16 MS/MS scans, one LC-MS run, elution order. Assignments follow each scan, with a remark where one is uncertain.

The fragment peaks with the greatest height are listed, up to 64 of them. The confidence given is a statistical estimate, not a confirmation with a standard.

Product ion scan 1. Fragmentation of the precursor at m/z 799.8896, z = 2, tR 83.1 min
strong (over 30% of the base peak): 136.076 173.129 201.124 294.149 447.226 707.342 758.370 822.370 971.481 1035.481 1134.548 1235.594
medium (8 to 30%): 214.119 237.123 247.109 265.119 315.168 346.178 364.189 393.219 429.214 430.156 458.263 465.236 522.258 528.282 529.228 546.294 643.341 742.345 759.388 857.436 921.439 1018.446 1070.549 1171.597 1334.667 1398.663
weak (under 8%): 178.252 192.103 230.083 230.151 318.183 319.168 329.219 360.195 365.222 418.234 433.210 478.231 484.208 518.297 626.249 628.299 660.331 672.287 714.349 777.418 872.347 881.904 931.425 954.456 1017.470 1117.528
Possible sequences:
1. SLYTVNVN(deam)GQEVM(ox)K [99%]
Chemical formula: C68H111N17O25S; Calculated mass: 1597.7658 Da
Peak labels: 294.149 = y2+ +M(ox)K, 393.219 = y3+ +V, 522.258 = y4+ +E, 707.342 = y6+ +GQ, 822.370 = y7+ +N(deam), 921.439 = y8+ +V, 1035.481 = y9+ +N, 1134.548 = y10+ +V, 1235.594 = y11+ +T, 1398.663 = y12+ +Y, 201.124 = b2+ +SL, 364.189 = b3+ +Y, 465.236 = b4+ +T, 777.418 = b7+ +VNV, 230.151 = y2-CH4SO+, 329.219 = y3-CH4SO+, 458.263 = y4-CH4SO+, 643.341 = y6-CH4SO+, 758.370 = y7-CH4SO+, 857.436 = y8-CH4SO+, 971.481 = y9-CH4SO+, 1017.470 = y9-H2O+, 1070.549 = y10-CH4SO+, 1117.528 = y10-NH3+, 1171.597 = y11-CH4SO+, 1334.667 = y12-CH4SO+, 346.178 = b3-H2O+, 447.226 = b4-H2O+, 546.294 = b5-H2O+, 173.129 = a2+, 214.119 = internal VN, 237.123 = internal YT-CO, 247.109 = internal YT-H2O, 265.119 = internal YT, 315.168 = internal TVN, 430.156 = internal N(deam)GQE, 478.231 = internal YTVN, 136.076 = Y immonium

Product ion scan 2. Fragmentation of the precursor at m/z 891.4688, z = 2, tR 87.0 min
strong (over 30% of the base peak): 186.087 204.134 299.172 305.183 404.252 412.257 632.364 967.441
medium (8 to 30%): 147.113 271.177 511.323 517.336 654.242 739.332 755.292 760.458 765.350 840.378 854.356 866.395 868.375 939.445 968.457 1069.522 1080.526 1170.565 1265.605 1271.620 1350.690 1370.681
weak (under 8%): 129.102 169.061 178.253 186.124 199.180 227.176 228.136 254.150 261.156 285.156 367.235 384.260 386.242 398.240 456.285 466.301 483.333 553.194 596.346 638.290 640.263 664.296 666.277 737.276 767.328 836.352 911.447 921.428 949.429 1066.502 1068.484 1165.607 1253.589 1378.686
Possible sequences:
1. ANIIVTTTGC(triox)KDIVTGK [90%]
Chemical formula: C74H132N20O28S; Calculated mass: 1780.9241 Da
Peak labels: 147.113 = y1+ +K, 204.134 = y2+ +G, 305.183 = y3+ +T, 404.252 = y4+ +V, 517.336 = y5+ +I, 632.364 = y6+ +D, 760.458 = y7+ +K, 911.447 = y8+ +C(triox), 1069.522 = y10+ +TG, 1170.565 = y11+ +T, 1271.620 = y12+ +T, 1370.681 = y13+ +V, 186.087 = b2+ +AN, 299.172 = b3+ +I, 412.257 = b4+ +I, 511.323 = b5+ +V, 1265.605 = b12+, 1378.686 = b13+ +I, 129.102 = y1-H2O+, 186.124 = y2-H2O+, 386.242 = y4-H2O+, 169.061 = b2-NH3+, 271.177 = a3+, 384.260 = a4+, 483.333 = a5+, 1350.690 = a13+, 199.180 = internal II-CO, 227.176 = internal II, 228.136 = internal NI, 456.285 = internal KDIV

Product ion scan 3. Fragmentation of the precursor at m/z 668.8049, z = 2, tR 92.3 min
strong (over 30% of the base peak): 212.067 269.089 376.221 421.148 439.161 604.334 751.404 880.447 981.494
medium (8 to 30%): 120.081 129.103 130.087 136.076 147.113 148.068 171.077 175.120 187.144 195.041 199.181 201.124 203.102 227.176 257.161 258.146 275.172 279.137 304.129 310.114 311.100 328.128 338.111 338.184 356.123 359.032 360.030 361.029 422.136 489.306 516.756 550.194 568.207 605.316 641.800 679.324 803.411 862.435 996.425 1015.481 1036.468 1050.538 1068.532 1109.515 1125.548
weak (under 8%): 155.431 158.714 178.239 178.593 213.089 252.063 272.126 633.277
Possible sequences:
1. N(-nh3)NGSTEFDLTQK [35%]
2. NN(-nh3)GSTEFDLTQK [35%]
3. something unlisted [30%]
These differ only in where the modification sits.
Peak labels for the leading candidate: 147.113 = y1+ +K, 275.172 = y2+ +Q, 376.221 = y3+ +T, 489.306 = y4+ +L, 604.334 = y5+ +D, 751.404 = y6+ +F, 880.447 = y7+ +E, 981.494 = y8+ +T, 1068.532 = y9+ +S, 1125.548 = y10+ +G, 212.067 = b2+ +N(-nh3)N, 269.089 = b3+ +G, 356.123 = b4+ +S, 129.103 = y1-H2O+, 130.087 = y1-NH3+, 257.161 = y2-H2O+, 258.146 = y2-NH3+, 862.435 = y7-H2O+, 195.041 = b2-NH3+, 252.063 = b3-NH3+, 338.111 = b4-H2O+, 439.161 = b5-H2O+, 568.207 = b6-H2O+, 328.128 = a4+, 120.081 = F immonium

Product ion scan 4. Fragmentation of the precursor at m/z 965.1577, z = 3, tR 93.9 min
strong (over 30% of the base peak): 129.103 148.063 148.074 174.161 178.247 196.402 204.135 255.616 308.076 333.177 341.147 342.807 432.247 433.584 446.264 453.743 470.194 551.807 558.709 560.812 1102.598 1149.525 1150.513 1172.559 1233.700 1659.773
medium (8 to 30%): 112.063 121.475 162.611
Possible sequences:
1. IKDQHGVQITIPNEETNSDEIVVEGK as its M+1 isotope [60%]
2. something unlisted [40%]
Peak labels: 204.135 = y2+ +GK, 333.177 = y3+ +E, 432.247 = y4+ +V, 1659.773 = y15+, 453.743 = b8++, 560.812 = b10++ +IT, 1233.700 = b11+ +I, 129.103 = y1-H2O+, 1102.598 = b10-H2O+, 551.807 = b10-H2O++, 341.147 = internal PNE

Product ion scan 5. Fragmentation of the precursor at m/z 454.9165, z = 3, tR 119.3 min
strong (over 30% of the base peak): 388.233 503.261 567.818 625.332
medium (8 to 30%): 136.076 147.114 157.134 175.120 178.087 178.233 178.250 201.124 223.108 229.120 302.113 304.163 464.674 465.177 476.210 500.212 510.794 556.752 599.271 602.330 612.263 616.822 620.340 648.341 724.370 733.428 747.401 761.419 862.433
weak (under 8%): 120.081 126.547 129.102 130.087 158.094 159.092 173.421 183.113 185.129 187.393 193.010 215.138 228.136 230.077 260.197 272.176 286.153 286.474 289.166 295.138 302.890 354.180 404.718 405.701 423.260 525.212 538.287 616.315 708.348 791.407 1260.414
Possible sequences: unassigned

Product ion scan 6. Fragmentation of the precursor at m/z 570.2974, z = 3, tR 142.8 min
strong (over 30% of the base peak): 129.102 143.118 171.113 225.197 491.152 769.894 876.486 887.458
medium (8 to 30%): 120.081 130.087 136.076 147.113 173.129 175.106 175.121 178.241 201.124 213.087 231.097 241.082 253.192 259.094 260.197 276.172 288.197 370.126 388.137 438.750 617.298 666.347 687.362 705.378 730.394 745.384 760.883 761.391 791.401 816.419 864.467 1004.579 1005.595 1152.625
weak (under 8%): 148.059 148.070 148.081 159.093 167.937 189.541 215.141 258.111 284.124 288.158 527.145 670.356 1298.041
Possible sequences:
1. GLEEEFKPLTDW(kyn)LK [85%]
2. something unlisted [15%]
Chemical formula: C79H121N17O25; Calculated mass: 1707.8720 Da
Peak labels: 147.113 = y1+ +K, 260.197 = y2+ +L, 666.347 = y5+ +TDW(kyn), 876.486 = y7+ +PL, 438.750 = y7++, 1004.579 = y8+ +K, 705.378 = y11++ +EEF, 769.894 = y12++ +E, 171.113 = b2+ +GL, 129.102 = y1-H2O+, 130.087 = y1-NH3+, 760.883 = y12-H2O++, 143.118 = a2+, 215.141 = internal LT, 231.097 = internal EE-CO, 241.082 = internal EE-H2O, 259.094 = internal EE, 276.172 = internal FK, 370.126 = internal EEE-H2O, 388.137 = internal EEE, 617.298 = internal PLTDW(kyn), 120.081 = F immonium, 159.093 = W immonium, 761.391 = y12-H2O++ isotope

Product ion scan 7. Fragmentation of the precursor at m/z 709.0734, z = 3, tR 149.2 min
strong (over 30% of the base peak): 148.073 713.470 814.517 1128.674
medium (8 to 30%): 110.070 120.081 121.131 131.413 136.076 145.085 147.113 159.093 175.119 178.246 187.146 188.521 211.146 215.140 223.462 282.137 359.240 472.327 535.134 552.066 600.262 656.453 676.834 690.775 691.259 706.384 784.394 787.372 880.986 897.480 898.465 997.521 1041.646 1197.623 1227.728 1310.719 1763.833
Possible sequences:
1. KEDPINSIVSGGLTGALLAIR as its M+1 isotope [99%]
Chemical formula: C93H162N26O30; Calculated mass: 2123.1950 Da
Peak labels: 175.119 = y1+ +R, 359.240 = y3+ +AI, 472.327 = y4+ +L, 656.453 = y6+ +AL, 713.470 = y7+ +G, 814.517 = y8+ +T, 1041.646 = y11+ +GGL, 1128.674 = y12+ +S, 1227.728 = y13+ +V, 784.394 = b7+, 897.480 = b8+ +I, 1197.623 = b12+, 1310.719 = b13+ +L, 706.384 = b14++ +T, 187.146 = internal LT-CO, 211.146 = internal PI, 215.140 = internal LT

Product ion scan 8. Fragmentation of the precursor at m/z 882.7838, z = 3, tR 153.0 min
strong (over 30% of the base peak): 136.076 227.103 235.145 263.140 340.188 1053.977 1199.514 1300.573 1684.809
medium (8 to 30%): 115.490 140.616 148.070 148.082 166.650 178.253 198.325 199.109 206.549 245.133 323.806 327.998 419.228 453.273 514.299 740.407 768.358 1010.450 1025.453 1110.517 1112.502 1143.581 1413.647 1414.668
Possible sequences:
1. VYVPELIFGTLLTSSNYNDDEKK as its M+1 isotope [90%]
Chemical formula: C120H185N27O40; Calculated mass: 2644.3272 Da
Peak labels: 1025.453 = y8+, 1112.502 = y9+ +S, 1199.514 = y10+ +S, 1300.573 = y11+ +T, 1413.647 = y12+ +L, 1684.809 = y15+ +GTL, 263.140 = b2+ +VY, 245.133 = b2-H2O+, 235.145 = a2+, 199.109 = internal PE-CO, 227.103 = internal PE, 340.188 = internal PEL, 419.228 = internal IFGT, 453.273 = internal PELI, 136.076 = Y immonium

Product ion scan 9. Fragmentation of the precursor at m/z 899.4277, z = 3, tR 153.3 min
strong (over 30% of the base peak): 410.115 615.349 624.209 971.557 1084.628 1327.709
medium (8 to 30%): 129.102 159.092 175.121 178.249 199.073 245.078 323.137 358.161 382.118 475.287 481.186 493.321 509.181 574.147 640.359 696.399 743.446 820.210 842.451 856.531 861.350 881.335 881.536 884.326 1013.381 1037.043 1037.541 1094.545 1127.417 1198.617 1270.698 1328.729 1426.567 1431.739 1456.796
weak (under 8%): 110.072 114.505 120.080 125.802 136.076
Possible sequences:
1. C(pyrocam)EHVDPYENLEGWLDLKPLTER [70%]
2. something unlisted [30%]
Peak labels: 175.121 = y1+ +R, 615.349 = y5+, 743.446 = y6+ +K, 856.531 = y7+ +L, 971.557 = y8+ +D, 1084.628 = y9+ +L, 1270.698 = y10+ +W, 1456.796 = y12+ +EG, 842.451 = y14++ +NL, 1037.043 = y17++ +PYE, 1094.545 = y18++ +D, 410.115 = b3+ +C(pyrocam)EH, 509.181 = b4+ +V, 624.209 = b5+ +D, 884.326 = b7+ +PY, 1013.381 = b8+ +E, 1127.417 = b9+ +N, 1426.567 = b12+ +LEG, 382.118 = a3+, 481.186 = a4+, 110.072 = H immonium, 136.076 = Y immonium, 159.092 = W immonium, 1037.541 = y17++ isotope

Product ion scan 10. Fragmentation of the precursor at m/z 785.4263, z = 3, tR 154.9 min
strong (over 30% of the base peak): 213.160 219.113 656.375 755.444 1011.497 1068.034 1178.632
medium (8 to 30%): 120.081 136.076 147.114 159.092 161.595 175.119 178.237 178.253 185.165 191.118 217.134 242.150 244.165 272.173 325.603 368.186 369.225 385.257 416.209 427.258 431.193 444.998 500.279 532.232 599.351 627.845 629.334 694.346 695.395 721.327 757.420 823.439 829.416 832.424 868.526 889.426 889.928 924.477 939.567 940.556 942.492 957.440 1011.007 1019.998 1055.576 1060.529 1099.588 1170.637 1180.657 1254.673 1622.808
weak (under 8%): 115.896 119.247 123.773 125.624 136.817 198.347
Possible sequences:
1. VLVDP(ox)GMTILQAC(cam)ALVGVDIPR as its M+1 isotope [50%]
2. VLVDPGM(ox)TILQAC(cam)ALVGVDIPR as its M+1 isotope [45%]
These differ only in where the modification sits.
Peak labels for the leading candidate: 175.119 = y1+ +R, 272.173 = y2+ +P, 385.257 = y3+ +I, 500.279 = y4+ +D, 599.351 = y5+ +V, 656.375 = y6+ +G, 755.444 = y7+ +V, 868.526 = y8+ +L, 939.567 = y9+ +A, 1099.588 = y10+ +C(cam), 1170.637 = y11+ +A, 213.160 = b2+ +VL, 427.258 = b4+ +VD, 829.416 = b8+, 942.492 = b9+ +I, 1055.576 = b10+ +L, 1254.673 = b12+ +QA, 369.225 = y7-H2O++, 924.477 = b9-H2O+, 185.165 = a2+, 242.150 = internal LQ, 629.334 = internal P(ox)GMTIL

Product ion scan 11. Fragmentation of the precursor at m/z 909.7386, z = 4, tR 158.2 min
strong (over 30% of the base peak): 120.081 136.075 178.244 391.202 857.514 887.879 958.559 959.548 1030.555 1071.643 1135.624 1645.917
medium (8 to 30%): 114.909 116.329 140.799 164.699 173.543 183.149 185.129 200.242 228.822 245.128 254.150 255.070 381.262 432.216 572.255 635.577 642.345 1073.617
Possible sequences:
1. LASVVIDGTTYTSGPIDSIVDTGTSLLTGPTDVIKK as its M+1 isotope [60%]
2. something unlisted [40%]
Peak labels: 857.514 = y8+, 958.559 = y9+ +T, 1071.643 = y10+ +L, 1645.917 = y16+, 1030.555 = y20++, 1135.624 = y22++ +PI, 185.129 = b2+ +LA, 254.150 = b3-H2O+, 136.075 = Y immonium

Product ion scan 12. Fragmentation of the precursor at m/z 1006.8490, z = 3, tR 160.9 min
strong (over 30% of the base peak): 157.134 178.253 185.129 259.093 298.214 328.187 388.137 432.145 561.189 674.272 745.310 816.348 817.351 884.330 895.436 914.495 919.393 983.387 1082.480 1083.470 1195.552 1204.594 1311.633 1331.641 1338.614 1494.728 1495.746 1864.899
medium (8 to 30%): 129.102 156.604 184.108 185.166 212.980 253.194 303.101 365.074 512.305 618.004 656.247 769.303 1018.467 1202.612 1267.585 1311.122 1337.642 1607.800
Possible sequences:
1. ALIVDVDQWIEQLYEC(cam)KPLSENQVK as its M+1 isotope [90%]
Chemical formula: C135H213N33O43S; Calculated mass: 3016.5216 Da
Peak labels: 914.495 = y8+, 1202.612 = y10+ +C(cam)K, 1331.641 = y11+ +E, 1494.728 = y12+ +Y, 1607.800 = y13+ +L, 1864.899 = y15+ +EQ, 1311.122 = y21++, 185.129 = b2+ +AL, 298.214 = b3+ +I, 512.305 = b5+ +VD, 129.102 = y1-H2O+, 1195.552 = y19-NH3++, 157.134 = a2+, 328.187 = internal IVD, 1311.633 = y21++ isotope

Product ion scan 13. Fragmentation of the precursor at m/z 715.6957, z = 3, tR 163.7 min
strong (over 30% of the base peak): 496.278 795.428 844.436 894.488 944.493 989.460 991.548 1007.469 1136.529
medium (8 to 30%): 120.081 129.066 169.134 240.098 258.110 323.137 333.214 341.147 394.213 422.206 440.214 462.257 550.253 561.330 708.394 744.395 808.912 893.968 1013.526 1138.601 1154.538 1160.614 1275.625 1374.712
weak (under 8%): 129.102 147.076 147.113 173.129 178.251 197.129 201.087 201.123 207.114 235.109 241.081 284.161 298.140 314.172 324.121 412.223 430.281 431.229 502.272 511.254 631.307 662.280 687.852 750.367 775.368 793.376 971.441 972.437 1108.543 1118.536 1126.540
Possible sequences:
1. EQTVAELVDFPVSFVESVK and a sodium ion in place of a proton (+21.982 Da), position not fixed by the fragments [90%]
Peak labels: 147.113 = y1+ +K, 333.214 = y3+ +SV, 462.257 = y4+ +E, 561.330 = y5+ +V, 708.394 = y6+ +F, 795.428 = y7+ +S, 894.488 = y8+ +V, 991.548 = y9+ +P, 496.278 = y9++, 1275.625 = y11+ +D(na)F, 687.852 = y12++ +V, 744.395 = y13++ +L, 808.912 = y14++ +E, 844.436 = y15++ +A, 893.968 = y16++ +V, 944.493 = y17++ +T, 258.110 = b2+ +EQ, 1007.469 = b9+, 1154.538 = b10+ +F, 129.102 = y1-H2O+, 240.098 = b2-H2O+, 241.081 = b2-NH3+, 341.147 = b3-H2O+, 440.214 = b4-H2O+, 511.254 = b5-H2O+, 989.460 = b9-H2O+, 1136.529 = b10-H2O+, 1126.540 = a10+, 169.134 = internal PV-CO, 173.129 = internal TV-CO, 197.129 = internal PV, 201.087 = internal AE, 201.123 = internal TV, 207.114 = internal SF-CO, 235.109 = internal SF, 284.161 = internal PVS, 314.172 = internal AEL, 431.229 = internal FPVS, 120.081 = F immonium

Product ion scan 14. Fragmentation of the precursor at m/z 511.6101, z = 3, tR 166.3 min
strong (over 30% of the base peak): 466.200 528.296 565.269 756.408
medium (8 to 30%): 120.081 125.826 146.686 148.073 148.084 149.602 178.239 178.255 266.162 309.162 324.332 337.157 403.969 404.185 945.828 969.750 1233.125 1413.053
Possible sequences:
1. (+26)-FYEVVLIDPFHK [40%]
2. something unlisted [60%]
Peak labels: 528.296 = y4+, 756.408 = y6+ +ID, 337.157 = b2+ +(+26)-FY, 466.200 = b3+ +E, 565.269 = b4+ +V, 266.162 = y2-H2O+, 309.162 = a2+, 120.081 = F immonium

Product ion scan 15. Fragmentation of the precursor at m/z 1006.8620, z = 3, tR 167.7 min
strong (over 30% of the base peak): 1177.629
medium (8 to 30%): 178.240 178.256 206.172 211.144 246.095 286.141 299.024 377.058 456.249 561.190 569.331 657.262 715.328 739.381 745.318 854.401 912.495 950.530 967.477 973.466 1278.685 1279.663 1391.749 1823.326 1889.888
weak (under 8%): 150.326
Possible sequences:
1. AVDVAITEIITGEDAQLTPLLDSYQVSR as its M+1 isotope [90%]
Chemical formula: C132H217N33O47; Calculated mass: 3016.5605 Da
Peak labels: 739.381 = y6+, 854.401 = y7+ +D, 967.477 = y8+ +L, 1177.629 = y10+ +PL, 1278.685 = y11+ +T, 1391.749 = y12+ +L, 286.141 = b3+ +AVD, 456.249 = b5+ +VA, 569.331 = b6+ +I, 912.495 = b9+ +TEI, 211.144 = internal PL

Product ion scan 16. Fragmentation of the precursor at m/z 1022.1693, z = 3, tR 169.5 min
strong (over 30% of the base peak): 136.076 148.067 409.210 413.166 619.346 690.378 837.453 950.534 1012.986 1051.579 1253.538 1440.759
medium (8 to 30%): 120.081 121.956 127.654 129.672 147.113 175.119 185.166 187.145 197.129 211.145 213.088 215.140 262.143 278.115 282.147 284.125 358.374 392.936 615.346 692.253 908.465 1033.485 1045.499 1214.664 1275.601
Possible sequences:
1. SGVYNLDAGVGVYAPDAEAYTLFAPLFDK as its M+1 isotope [85%]
2. something unlisted [15%]
Chemical formula: C143H207N31O44; Calculated mass: 3062.4913 Da
Peak labels: 147.113 = y1+ +K, 262.143 = y2+ +D, 409.210 = y3+ +F, 619.346 = y5+ +PL, 690.378 = y6+ +A, 837.453 = y7+ +F, 950.534 = y8+ +L, 1051.579 = y9+ +T, 1214.664 = y10+ +Y, 1033.485 = b11+, 187.145 = internal TL-CO, 197.129 = internal TL-H2O, 211.145 = internal PL, 213.088 = internal PD, 215.140 = internal TL, 278.115 = internal YN, 284.125 = internal APD, 413.166 = internal PDAE, 120.081 = F immonium, 136.076 = Y immonium

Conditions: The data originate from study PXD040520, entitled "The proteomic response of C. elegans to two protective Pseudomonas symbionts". organism=Caenorhabditis elegans. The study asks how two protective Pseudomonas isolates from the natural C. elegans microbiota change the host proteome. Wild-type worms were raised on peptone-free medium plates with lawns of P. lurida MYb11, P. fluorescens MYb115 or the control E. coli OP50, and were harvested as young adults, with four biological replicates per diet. Conditions of this sample: material: whole body; genotype: wild type; treatment: Escherichia coli OP50 (control); time: 12 h post L4 (young adult); medium: peptone-free medium plates. Proteins were digested with trypsin. The fragmentation method was HCD, and the measurements were made on Orbitrap Fusion Lumos.